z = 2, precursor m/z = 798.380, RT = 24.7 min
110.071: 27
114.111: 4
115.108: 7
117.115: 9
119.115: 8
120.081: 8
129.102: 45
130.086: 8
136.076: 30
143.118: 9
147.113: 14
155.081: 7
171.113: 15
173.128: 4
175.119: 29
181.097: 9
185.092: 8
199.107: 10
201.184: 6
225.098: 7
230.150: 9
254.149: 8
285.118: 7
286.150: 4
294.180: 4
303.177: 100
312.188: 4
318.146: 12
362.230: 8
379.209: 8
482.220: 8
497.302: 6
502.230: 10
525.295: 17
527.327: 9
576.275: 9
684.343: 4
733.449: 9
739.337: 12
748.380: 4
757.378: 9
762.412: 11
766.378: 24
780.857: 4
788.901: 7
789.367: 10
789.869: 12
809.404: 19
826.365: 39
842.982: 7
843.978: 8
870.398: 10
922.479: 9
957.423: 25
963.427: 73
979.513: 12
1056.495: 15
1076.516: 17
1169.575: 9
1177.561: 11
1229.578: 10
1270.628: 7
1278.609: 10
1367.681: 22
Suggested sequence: GLM[Oxidation]TTIHSYTGDQR [99%]
Elemental formula: C66H106N20O24S
Monoisotopic mass: 1594.7410 Da
Intensity explained: 54%
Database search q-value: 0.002
Observed mass: 1594.745 Da
Order not shown by the fragments: G1-L2, T10-D12
Peak annotations: 110.071 = immonium H | 136.076 = immonium Y | 143.118 = a2 | 171.113 = b2 | 175.119 = y1 | 225.098 = int(HS) | 254.149 = b3-CH4SO | 286.150 = y2-NH3 | 303.177 = y2 | 318.146 = b3 | 482.220 = y8++ | 502.230 = b5-H2O | 576.275 = y5 | 739.337 = y6 | 766.378 = p-CH4SO++ | 789.367 = p-H2O++ | 789.869 = p-NH3++ | 826.365 = y7 | 963.427 = y8 | 1076.516 = y9 | 1177.561 = y10 | 1229.578 = b12-CH4SO | 1278.609 = y11

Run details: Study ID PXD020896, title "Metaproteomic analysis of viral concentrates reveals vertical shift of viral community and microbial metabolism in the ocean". Metaproteomic study of seawater exoproteins (viral concentrates, 10 kDa to 0.2 µm) collected from the deep chlorophyll maximum (75 m), the upper mesopelagic (200 m) and the bathypelagic (3000 m) layers at one open-ocean station. It asks how viral and microbial extracellular proteins and their metabolic functions change with depth. Duplicate samples come from the chlorophyll maximum and single samples from each deeper layer. Sample details: organism: marine metagenome; material: seawater viral concentrate; extract: exoproteins 10 kDa to 0.2 µm, TCA/acetone precipitated. Enzyme: trypsin. Instrument and fragmentation method: Q Exactive, HCD.